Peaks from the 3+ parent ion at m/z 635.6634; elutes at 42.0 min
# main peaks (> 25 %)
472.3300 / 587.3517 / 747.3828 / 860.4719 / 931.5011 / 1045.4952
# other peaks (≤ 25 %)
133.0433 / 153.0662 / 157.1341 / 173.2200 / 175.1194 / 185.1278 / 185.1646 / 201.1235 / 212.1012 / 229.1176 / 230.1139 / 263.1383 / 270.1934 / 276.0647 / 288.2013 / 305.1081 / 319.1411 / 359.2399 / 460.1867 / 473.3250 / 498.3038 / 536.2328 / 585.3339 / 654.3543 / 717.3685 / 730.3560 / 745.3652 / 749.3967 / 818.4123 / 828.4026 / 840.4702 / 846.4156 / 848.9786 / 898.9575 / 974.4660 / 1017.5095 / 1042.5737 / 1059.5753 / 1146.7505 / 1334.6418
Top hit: LRVESC[+57.0215]TQAIC[+57.0215]DLALR
Confidence: high
Modified residues: carbamidomethylation on C6 and carbamidomethylation on C11; Monoisotopic mass: 1903.9608 Da; Explained intensity: 82%; Organism: Sordaria macrospora; Residues whose order the peaks leave open: L1-R2, V3-E4
Peak assignments: imm C(cam) = 133.0433, AI-28 internal = 157.1341, y1 = 175.1194, AI internal = 185.1278, VE-28 internal = 201.1235, TQ-18 internal = 212.1012, VE internal = 229.1176, TQ internal = 230.1139, b2 = 270.1934, C[+57.0215]D internal = 276.0647, y2 = 288.2013, y3 = 359.2399, AIC[+57.0215]D internal = 460.1867, y4 = 472.3300, b4 = 498.3038, b5 = 585.3339, y5 = 587.3517, a6 = 717.3685, y6-17 = 730.3560, b6 = 745.3652, y6 = 747.3828, b7-18 = 828.4026, b7 = 846.4156, y7 = 860.4719, y8 = 931.5011, b8 = 974.4660, a9 = 1017.5095, b9 = 1045.4952, y9 = 1059.5753

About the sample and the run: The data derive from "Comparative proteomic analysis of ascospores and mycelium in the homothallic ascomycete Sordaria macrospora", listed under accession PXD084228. Sample organism: Sordaria macrospora. Recorded for this sample: genotype: wild type; medium: SWG medium. Digestion enzyme: trypsin. Spectra were recorded on Q Exactive HF using HCD fragmentation.